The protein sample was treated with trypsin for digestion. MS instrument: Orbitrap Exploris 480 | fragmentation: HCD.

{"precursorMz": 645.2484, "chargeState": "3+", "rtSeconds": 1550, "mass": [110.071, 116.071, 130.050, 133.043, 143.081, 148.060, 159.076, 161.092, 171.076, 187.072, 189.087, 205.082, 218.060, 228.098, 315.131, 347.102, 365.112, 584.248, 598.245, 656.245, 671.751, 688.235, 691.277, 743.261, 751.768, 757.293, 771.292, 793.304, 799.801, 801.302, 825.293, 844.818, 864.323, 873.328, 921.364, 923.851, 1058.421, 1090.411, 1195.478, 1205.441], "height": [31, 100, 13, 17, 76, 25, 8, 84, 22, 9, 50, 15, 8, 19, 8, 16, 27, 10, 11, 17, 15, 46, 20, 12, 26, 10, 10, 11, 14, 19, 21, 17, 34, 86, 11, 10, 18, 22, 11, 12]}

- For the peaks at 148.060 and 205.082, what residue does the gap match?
  The observed gap, 57.022, agrees with the residue mass of glycine (G), 57.021.

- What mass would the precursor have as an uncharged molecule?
  Using (m/z − 1.00728) × 3, the mass is 1932.723 Da.

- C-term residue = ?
  Glutamate (E)

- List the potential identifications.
    STGSVC(cam)HDHQHHGEC(cam)GE [almost certain]

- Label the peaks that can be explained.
  110.071: imm(H); 130.050: y(1)-18; 133.043: imm(C(cam)); 148.060: y(1); 159.076: TG internal; 161.092: a(2); 171.076: b(2)-18; 187.072: y(2)-18; 189.087: b(2); 205.082: y(2); 218.060: C(cam)G internal; 228.098: b(3)-18; 315.131: b(4)-18; 347.102: y(3)-18; 365.112: y(3); 671.751: y(11)(2+); 688.235: y(6); 743.261: y(12)-17(2+); 751.768: y(12)(2+); 801.302: y(13)(2+); 825.293: y(7); 844.818: y(14)(2+); 864.323: y(15)-18(2+); 873.328: y(15)(2+); 923.851: y(16)(2+); 1090.411: y(9); 1205.441: y(10)

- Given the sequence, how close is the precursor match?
  Theoretical m/z 645.2482; mass error +0.3 ppm.

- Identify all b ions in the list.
  b2.

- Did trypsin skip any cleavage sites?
  There are none.

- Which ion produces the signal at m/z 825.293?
  m/z 825.293 corresponds to y(7), i.e. the last 7 residues (HHGECGE), charge 1+.